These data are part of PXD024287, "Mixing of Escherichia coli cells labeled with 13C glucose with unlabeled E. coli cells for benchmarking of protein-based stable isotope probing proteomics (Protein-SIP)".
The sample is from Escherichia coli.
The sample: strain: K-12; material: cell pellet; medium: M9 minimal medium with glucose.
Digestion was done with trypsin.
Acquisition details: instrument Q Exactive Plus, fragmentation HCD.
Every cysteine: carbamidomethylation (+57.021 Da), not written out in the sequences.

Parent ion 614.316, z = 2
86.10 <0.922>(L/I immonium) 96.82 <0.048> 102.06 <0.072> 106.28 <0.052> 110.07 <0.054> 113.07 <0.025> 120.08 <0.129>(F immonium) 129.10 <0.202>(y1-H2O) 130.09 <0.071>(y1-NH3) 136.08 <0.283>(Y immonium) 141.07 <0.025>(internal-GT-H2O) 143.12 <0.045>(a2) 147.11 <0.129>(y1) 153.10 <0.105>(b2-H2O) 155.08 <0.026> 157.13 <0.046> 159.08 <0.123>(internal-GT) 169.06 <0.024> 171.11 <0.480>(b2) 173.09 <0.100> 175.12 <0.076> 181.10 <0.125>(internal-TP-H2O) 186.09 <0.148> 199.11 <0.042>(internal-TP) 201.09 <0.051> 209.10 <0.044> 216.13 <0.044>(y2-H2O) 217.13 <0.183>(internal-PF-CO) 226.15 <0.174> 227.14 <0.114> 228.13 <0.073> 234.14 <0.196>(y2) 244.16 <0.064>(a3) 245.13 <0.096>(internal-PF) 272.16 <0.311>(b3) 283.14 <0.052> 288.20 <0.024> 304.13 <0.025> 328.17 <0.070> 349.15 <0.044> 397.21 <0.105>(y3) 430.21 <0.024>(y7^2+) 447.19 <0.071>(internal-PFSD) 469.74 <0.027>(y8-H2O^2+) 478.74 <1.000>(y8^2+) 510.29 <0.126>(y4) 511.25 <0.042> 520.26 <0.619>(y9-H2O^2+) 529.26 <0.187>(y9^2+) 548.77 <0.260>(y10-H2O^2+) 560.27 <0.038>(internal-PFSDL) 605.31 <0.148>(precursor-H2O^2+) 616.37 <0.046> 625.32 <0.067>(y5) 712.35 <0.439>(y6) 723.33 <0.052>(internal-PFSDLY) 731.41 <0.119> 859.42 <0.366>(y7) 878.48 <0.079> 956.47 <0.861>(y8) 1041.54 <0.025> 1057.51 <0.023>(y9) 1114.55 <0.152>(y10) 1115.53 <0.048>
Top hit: IGTPFSDLYSK (confidence 99%)
Theoretical neutral mass: 1226.6183 Da
Cleavages seen: 10 of 10
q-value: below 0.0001
Protein's organism: Escherichia coli
Precursor neutral mass: 1226.617 Da